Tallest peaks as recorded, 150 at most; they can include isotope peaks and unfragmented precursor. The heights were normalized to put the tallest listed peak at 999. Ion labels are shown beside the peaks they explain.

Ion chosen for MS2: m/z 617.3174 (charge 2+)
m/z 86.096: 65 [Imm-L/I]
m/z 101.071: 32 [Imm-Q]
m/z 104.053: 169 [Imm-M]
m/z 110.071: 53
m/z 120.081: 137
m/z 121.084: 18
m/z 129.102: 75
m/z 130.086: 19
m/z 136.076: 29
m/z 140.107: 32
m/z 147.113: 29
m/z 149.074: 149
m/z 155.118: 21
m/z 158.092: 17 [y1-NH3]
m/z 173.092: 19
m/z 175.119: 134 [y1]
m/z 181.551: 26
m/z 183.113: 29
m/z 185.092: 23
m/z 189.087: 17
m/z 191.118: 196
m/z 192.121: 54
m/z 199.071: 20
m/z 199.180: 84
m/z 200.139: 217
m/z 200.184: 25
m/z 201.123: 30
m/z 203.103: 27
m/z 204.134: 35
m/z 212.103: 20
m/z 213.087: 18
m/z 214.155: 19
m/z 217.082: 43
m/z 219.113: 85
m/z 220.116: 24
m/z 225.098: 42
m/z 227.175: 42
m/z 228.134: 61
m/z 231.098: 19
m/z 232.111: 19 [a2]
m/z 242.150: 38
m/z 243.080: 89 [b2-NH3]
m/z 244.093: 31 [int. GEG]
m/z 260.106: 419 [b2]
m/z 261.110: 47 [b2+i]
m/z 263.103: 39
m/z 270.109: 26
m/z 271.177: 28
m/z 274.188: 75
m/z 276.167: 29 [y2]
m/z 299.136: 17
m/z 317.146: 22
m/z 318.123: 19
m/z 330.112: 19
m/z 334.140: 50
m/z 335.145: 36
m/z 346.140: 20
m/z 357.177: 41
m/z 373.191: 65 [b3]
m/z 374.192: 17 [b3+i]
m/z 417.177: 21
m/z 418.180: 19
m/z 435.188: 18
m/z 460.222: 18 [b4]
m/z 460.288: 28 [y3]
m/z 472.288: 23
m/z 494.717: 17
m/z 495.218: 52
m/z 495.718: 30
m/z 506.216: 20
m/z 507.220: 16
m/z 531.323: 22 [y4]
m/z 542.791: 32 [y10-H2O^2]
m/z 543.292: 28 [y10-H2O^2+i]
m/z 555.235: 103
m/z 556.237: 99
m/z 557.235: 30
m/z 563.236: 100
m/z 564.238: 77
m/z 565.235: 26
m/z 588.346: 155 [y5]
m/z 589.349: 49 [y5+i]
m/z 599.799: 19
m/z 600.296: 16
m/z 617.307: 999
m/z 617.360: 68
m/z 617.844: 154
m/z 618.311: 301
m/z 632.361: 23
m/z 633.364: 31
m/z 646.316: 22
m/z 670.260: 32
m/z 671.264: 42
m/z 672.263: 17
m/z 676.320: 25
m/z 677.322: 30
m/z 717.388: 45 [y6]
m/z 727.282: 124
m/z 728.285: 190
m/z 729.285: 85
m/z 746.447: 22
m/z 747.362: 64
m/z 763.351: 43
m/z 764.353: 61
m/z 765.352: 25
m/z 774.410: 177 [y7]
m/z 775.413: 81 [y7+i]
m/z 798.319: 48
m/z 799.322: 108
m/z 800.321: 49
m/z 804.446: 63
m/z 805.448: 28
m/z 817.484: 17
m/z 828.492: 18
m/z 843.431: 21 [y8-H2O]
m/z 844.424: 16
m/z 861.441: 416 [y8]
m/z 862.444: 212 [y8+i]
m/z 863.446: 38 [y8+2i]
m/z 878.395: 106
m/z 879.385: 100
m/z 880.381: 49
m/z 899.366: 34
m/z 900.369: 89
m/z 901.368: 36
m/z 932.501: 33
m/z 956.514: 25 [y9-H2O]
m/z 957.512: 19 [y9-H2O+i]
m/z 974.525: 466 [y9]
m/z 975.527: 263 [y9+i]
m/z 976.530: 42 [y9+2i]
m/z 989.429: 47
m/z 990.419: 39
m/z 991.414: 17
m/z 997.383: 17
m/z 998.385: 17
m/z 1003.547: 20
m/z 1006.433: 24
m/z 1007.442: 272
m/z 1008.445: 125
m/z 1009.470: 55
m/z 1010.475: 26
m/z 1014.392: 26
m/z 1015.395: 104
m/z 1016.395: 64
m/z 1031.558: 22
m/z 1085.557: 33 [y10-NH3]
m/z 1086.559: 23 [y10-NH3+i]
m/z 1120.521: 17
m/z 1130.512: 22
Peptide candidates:
  MQLSGEGAK[Propionyl]TR (prob. 90%)
Formula: C50H88N16O18S; Bonds covered: 9 of 10; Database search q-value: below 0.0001; From protein: Mitochondrial 2-oxoglutarate/malate carrier protein (SLC25A11, Q02978); Residues: 49-59; Taxon: Homo sapiens; Neutral mass: 1232.620 Da

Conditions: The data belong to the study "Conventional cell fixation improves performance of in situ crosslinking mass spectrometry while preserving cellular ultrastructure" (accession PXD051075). Species in the dataset: Escherichia coli and Homo sapiens. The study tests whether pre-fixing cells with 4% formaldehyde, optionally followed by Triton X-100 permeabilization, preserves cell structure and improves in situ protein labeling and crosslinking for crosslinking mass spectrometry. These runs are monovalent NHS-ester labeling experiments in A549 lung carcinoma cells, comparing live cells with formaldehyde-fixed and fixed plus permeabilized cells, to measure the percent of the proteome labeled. The sample: strain: A549; material: cells; treatment: no fixation; dose: 1 mM labeling reagent; time: 30 min labeling; medium: Ham's F-12K with 10% FBS. Proteins were digested with trypsin. Instrument and fragmentation method: Orbitrap Eclipse, HCD.